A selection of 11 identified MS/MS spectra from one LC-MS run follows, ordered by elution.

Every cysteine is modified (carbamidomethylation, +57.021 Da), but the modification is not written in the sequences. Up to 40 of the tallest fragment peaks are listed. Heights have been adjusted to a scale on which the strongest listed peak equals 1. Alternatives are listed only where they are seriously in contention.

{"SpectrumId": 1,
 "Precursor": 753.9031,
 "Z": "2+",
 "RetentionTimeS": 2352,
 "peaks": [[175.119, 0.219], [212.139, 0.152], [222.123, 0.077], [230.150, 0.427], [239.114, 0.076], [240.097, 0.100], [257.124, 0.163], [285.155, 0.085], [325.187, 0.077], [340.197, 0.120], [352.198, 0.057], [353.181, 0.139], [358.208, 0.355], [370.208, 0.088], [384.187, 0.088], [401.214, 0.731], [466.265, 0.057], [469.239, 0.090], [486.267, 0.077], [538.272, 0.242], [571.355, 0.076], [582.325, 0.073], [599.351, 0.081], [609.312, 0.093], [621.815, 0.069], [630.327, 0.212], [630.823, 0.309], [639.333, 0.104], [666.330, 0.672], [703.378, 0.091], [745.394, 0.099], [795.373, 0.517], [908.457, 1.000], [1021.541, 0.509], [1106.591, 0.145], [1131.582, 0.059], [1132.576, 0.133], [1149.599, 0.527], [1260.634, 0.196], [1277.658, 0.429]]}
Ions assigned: y1 175.119 | y3 401.214 | y4 538.272 | y5 609.312 | y6 666.330 | y7 795.373 | y8 908.457 | y9 1021.541 | y10 1149.599 | y11 1277.658 | y11++ 639.333 | y12++ 703.378 | b2 230.150 | b3 358.208 | b4 486.267 | b5 599.351 | b10 1106.591 | y3-NH3 384.187 | y10-H2O 1131.582 | y10-NH3 1132.576 | y11-NH3 1260.634 | y11-H2O++ 630.327 | y11-NH3++ 630.823 | b2-H2O 212.139 | b3-H2O 340.197 | b4-NH3 469.239 | b5-NH3 582.325 | a5 571.355 | precursor-NH3++ 745.394 | internal QQ 257.124 | internal QQI 370.208
Top candidate: TKQQILEGAHPER
ID confidence: confident

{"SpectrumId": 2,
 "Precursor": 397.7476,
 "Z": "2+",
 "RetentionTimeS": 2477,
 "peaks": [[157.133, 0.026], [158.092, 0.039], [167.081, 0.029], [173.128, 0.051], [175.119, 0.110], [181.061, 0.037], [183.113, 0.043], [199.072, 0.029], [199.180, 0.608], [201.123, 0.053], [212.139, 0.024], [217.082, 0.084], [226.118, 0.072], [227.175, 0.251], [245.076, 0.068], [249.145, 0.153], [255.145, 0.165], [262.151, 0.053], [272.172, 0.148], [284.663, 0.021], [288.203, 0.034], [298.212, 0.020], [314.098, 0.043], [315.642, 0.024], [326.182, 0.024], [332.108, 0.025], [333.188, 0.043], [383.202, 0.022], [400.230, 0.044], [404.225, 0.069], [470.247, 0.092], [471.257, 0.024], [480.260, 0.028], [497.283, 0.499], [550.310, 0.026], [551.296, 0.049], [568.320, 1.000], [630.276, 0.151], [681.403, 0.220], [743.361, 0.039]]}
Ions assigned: y1 175.119 | y2 272.172 | y3 400.230 | y4 497.283 | y4++ 249.145 | y5 568.320 | y5++ 284.663 | y6 681.403 | b2 227.175 | b3 298.212 | y1-NH3 158.092 | y2-NH3 255.145 | y3-NH3 383.202 | y4-NH3 480.260 | y5-NH3 551.296 | a2 199.180 | internal PQ 226.118
Top candidate: IIAPQPR
ID confidence: confident

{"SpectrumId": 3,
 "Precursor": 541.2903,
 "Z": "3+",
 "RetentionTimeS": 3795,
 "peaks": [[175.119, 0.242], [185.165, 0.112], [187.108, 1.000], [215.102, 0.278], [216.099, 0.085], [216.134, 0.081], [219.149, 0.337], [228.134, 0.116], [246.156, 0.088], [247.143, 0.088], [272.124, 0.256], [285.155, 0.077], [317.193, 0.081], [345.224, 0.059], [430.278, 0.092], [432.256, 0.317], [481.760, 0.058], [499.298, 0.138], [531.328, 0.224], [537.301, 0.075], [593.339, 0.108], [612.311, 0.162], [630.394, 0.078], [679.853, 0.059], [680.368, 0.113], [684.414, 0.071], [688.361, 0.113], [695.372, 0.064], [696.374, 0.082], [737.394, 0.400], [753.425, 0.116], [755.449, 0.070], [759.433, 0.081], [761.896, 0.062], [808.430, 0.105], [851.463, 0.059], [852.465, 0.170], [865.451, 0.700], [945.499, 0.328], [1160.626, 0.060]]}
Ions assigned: y1 175.119 | y2 246.156 | y3 345.224 | y4 432.256 | y5 531.328 | y6 630.394 | y7 759.433 | y9 945.499 | y10++ 537.301 | y11 1160.626 | y13++ 688.361 | y14++ 761.896 | b2 247.143 | b13-H2O++ 679.853 | a2 219.149
Top candidate: VFNTSKGEEVVSVAR
ID confidence: confident
Likely co-fragmented peptide: RLSVPAELAGKPVQR, charge 3, m/z 540.99; its peaks: y4 499.298 | y6 684.414 | b7 753.425 | y7 755.449

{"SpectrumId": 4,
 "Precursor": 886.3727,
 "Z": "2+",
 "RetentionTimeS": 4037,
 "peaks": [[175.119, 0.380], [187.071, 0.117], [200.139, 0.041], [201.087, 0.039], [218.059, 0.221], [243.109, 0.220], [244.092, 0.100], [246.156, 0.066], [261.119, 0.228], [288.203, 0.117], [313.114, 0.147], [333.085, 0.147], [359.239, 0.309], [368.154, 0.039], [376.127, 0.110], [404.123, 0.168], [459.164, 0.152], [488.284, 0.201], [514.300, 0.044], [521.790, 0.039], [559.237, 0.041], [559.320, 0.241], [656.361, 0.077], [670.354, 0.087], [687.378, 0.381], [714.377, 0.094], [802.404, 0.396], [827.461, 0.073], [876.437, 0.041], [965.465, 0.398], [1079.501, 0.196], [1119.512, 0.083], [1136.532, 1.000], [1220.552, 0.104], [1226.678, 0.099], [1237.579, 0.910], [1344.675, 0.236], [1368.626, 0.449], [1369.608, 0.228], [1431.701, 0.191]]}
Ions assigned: y1 175.119 | y2 288.203 | y3 359.239 | y4 488.284 | y5 559.320 | y6 687.378 | y7 802.404 | y8 965.465 | y9 1079.501 | y10 1136.532 | y11 1237.579 | y12 1368.626 | b2 187.071 | b3 244.092 | b4 404.123 | y6-NH3 670.354 | y10-NH3 1119.512 | y11-NH3 1220.552 | a4 376.127 | internal AE 201.087 | internal GC 218.059 | internal DGC 333.085
Top candidate: ADGCMTGNYDQAEALR
ID confidence: confident

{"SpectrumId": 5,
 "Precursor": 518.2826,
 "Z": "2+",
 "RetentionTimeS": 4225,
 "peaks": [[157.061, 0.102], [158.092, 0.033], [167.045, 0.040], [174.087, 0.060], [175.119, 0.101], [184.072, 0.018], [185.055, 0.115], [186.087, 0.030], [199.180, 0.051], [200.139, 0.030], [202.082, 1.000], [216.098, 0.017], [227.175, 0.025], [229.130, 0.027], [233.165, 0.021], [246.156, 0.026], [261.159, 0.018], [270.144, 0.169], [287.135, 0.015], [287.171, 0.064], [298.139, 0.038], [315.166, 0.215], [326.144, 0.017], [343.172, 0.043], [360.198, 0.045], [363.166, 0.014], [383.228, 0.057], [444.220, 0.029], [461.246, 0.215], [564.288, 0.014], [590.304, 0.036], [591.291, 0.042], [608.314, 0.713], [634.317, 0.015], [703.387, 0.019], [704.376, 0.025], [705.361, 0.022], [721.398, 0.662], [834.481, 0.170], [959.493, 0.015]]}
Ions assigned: y1 175.119 | y2 246.156 | y3 360.198 | y4 461.246 | y5 608.314 | y6 721.398 | y7 834.481 | b2 202.082 | b3 315.166 | y1-NH3 158.092 | y2-NH3 229.130 | y3-NH3 343.172 | y4-NH3 444.220 | y5-H2O 590.304 | y5-NH3 591.291 | y6-H2O 703.387 | y6-NH3 704.376 | b2-H2O 184.072 | b2-NH3 185.055 | b3-NH3 298.139 | a2 174.087 | a3 287.171 | internal NA 186.087 | internal IL-CO 199.180 | internal TN 216.098 | internal IL 227.175 | internal LF-CO 233.165 | internal LF 261.159 | internal TNA 287.135 | internal FTN 363.166
Top candidate: SNILFTNAR
ID confidence: confident

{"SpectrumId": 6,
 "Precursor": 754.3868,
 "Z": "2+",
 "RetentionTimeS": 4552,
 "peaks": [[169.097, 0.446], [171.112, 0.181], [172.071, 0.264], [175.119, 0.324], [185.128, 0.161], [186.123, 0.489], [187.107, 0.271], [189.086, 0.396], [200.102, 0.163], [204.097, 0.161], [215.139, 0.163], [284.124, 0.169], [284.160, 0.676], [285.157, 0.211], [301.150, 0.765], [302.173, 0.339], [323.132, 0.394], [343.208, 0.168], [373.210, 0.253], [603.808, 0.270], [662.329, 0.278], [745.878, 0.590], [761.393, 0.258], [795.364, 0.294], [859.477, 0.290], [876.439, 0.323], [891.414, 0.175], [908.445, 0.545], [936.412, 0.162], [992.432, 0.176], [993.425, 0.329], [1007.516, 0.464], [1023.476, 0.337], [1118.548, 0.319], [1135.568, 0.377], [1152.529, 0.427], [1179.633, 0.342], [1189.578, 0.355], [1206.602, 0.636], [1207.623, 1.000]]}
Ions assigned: y1 175.119 | y3 343.208 | y6 662.329 | y7 761.393 | y9 1023.476 | y10 1152.529 | b2 171.112
Top candidate: GIGKEFDVSMTPAR
ID confidence: fairly confident

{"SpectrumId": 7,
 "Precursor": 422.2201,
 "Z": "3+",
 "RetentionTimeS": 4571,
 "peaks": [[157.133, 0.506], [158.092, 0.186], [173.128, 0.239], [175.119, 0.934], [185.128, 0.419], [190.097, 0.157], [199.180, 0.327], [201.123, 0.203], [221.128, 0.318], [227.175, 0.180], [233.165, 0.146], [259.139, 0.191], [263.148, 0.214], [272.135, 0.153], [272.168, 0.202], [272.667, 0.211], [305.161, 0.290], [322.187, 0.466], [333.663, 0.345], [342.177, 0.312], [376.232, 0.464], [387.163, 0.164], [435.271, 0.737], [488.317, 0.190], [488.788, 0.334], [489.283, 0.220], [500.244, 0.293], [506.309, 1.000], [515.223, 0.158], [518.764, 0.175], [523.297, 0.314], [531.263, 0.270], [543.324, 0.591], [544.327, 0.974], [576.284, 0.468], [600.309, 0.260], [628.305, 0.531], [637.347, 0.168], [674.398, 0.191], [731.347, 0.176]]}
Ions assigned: y1 175.119 | y2 322.187 | y3 435.271 | y4 506.309 | y5 637.347 | y9++ 576.284 | b4 500.244 | b5 628.305 | y1-NH3 158.092 | y2-NH3 305.161 | y4-NH3 489.283 | a2 201.123 | a5 600.309 | internal AL-CO 157.133 | internal AL 185.128 | internal DR 272.135 | internal DRD 387.163 | internal DRDQ 515.223
Top candidate: LDRDQMALFR
ID confidence: confident

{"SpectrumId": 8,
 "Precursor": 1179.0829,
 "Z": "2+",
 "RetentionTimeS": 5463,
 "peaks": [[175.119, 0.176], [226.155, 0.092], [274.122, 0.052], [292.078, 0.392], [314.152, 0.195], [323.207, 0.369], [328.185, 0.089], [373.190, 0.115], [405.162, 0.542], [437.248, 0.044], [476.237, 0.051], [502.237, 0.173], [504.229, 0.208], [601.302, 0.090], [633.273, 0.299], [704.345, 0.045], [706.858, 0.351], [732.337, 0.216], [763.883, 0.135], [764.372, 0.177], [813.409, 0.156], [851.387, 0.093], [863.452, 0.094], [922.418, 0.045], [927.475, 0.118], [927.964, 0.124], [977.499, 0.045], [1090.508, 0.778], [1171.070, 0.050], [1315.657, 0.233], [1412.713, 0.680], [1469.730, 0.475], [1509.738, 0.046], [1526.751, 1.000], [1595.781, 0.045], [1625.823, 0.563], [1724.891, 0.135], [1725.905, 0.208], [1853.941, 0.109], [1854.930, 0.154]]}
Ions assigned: y1 175.119 | y7 851.387 | y8 922.418 | y10 1090.508 | y12 1315.657 | y13 1412.713 | y13++ 706.858 | y14 1469.730 | y15 1526.751 | y15++ 763.883 | y16 1625.823 | y16++ 813.409 | y17 1724.891 | y18 1853.941 | y18++ 927.475 | b2 292.078 | b3 405.162 | b4 504.229 | b5 633.273 | b6 732.337 | y15-NH3 1509.738 | a4 476.237 | a6 704.345 | internal PK 226.155 | internal CL 274.122 | internal PPK 323.207 | internal VEV 328.185 | internal CLV 373.190 | y17 M+1 1725.905 | y18 M+1 1854.930
Top candidate: MCLVEVVGGPPKPAASCAMQVR
ID confidence: confident

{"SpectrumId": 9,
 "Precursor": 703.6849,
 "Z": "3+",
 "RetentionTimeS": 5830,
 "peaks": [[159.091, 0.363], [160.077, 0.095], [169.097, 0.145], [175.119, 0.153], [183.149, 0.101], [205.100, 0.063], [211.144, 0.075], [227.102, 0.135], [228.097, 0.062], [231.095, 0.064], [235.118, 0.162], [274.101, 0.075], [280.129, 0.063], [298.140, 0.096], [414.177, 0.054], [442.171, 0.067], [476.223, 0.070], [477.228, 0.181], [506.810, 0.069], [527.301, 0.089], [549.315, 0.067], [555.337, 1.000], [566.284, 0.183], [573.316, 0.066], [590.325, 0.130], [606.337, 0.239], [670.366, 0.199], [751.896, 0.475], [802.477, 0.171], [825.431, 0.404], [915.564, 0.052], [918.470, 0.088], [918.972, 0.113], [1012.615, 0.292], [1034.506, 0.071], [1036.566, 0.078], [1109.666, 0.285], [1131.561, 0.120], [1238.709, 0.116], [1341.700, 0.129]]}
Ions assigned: y1 175.119 | y5 573.316 | y9++ 527.301 | y11++ 606.337 | y12++ 670.366 | y13++ 751.896 | y14++ 825.431 | y15++ 918.470 | b3 274.101 | y9-NH3 1036.566 | b4-H2O 442.171 | immonium W 159.091 | y15++ M+1 918.972
Top candidate: DGTWFYQGTPINRPAMVR
ID confidence: fairly confident
Likely co-fragmented peptide: APEPPIVILTSNR, charge 2, m/z 703.90; its peaks: b2 169.097 | b3 298.140 | y5 590.325 | y7 802.477 | y8 915.564 | y9 1012.615 | y10 1109.666 | y11 1238.709

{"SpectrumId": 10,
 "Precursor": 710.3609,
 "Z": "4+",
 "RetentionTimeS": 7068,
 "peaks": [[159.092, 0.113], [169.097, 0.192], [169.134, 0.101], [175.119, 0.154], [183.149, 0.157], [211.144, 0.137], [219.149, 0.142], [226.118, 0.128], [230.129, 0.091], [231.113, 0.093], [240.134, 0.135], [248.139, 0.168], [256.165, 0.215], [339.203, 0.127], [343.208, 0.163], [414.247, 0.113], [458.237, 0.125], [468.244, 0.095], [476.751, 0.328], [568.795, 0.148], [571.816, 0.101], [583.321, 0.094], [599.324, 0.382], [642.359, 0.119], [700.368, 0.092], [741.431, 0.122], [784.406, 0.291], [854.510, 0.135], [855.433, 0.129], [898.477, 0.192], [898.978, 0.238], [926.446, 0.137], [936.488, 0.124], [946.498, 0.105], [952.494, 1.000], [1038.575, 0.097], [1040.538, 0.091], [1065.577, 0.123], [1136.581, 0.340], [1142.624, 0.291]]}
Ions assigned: y1 175.119 | y3 343.208 | y4 414.247 | y6 599.324 | y8 784.406 | y10 952.494 | y10++ 476.751 | y11 1065.577 | b3 256.165 | b8 583.321 | internal PA 169.097 | internal LP-CO 183.149 | internal LP 211.144 | internal PAG 226.118 | internal APA 240.134 | internal LPAG 339.203
Top candidate: AALAGAGAATVDEVLM(ox)GCVLPAGQGQAPAR
ID confidence: fairly confident

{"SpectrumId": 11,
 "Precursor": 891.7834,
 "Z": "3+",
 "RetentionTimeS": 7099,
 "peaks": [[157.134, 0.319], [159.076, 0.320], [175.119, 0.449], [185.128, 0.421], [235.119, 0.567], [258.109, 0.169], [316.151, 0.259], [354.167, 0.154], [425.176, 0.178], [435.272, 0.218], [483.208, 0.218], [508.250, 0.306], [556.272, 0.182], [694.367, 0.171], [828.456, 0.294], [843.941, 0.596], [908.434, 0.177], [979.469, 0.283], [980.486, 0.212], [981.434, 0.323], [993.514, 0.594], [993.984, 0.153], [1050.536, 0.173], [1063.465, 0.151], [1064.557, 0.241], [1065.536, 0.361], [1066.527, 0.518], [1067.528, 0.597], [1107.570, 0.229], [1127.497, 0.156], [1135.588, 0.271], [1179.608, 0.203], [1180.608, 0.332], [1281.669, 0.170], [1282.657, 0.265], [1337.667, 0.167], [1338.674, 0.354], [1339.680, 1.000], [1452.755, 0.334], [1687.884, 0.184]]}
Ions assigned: y1 175.119 | y8 993.514 | y9 1064.557 | y10 1135.588 | y11 1282.657 | y12 1339.680 | y13 1452.755 | y15++ 843.941 | y19++ 1050.536 | b2 159.076 | b7-H2O 556.272 | b22-H2O++ 1067.528 | internal LA-CO 157.134 | internal LA 185.128 | internal PH 235.119
Top candidate: SASGGTLLANDPHLGFAAPSTWYLAR
ID confidence: fairly confident

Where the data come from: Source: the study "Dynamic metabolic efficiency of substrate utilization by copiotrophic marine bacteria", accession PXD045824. Species in the dataset: Alteromonas macleodii and Ruegeria pomeroyi DSS-3. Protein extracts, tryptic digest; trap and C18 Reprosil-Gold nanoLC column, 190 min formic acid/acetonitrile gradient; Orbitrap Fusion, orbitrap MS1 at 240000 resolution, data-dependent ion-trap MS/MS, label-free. Sample conditions: strain: DSS-3; material: cells; medium: acetate. Protease for the digest: trypsin. Tandem mass spectra were obtained on Orbitrap Fusion.